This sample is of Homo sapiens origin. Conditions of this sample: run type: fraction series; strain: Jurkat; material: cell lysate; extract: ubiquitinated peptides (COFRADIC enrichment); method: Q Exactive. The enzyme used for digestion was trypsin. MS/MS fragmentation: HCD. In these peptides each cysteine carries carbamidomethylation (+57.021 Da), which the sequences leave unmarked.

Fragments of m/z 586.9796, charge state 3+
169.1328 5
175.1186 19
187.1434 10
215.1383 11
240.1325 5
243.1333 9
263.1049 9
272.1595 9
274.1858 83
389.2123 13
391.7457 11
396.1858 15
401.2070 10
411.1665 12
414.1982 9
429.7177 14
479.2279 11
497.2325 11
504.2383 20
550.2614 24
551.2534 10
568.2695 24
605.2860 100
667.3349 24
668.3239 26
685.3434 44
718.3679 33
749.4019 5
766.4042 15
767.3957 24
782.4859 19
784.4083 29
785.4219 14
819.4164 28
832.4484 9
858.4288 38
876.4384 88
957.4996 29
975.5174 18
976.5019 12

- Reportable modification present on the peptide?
  Yes: acetylation on the N-terminus.

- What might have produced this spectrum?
  (ac)-ENKTAVVVGTITDDVR, high

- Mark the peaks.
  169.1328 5 none
175.1186 19 y1+
187.1434 10 int. TI-CO
215.1383 11 int. TI
240.1325 5 none
243.1333 9 none
263.1049 9 none
272.1595 9 int. TAV
274.1858 83 y2+
389.2123 13 y3+
391.7457 11 none
396.1858 15 b3-H2O+
401.2070 10 y7-H2O++
411.1665 12 none
414.1982 9 b3+
429.7177 14 y8-H2O++
479.2279 11 none
497.2325 11 b4-H2O+
504.2383 20 y4+
550.2614 24 none
551.2534 10 none
568.2695 24 b5-H2O+
605.2860 100 y5+
667.3349 24 b6-H2O+
668.3239 26 b6-NH3+
685.3434 44 b6+
718.3679 33 y6+
749.4019 5 none
766.4042 15 b7-H2O+
767.3957 24 b7-NH3+
782.4859 19 none
784.4083 29 b7+
785.4219 14 y15-H2O++
819.4164 28 y7+
832.4484 9 none
858.4288 38 y8-H2O+
876.4384 88 y8+
957.4996 29 y9-H2O+
975.5174 18 none
976.5019 12 none

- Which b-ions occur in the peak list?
  b3, b6 and b7.

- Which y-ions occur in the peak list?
  y1, y2, y3, y4, y5, y6, y7 and y8.

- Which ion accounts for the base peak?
  m/z 605.2860: y5+, the last 5 residues (TDDVR), charge 1+.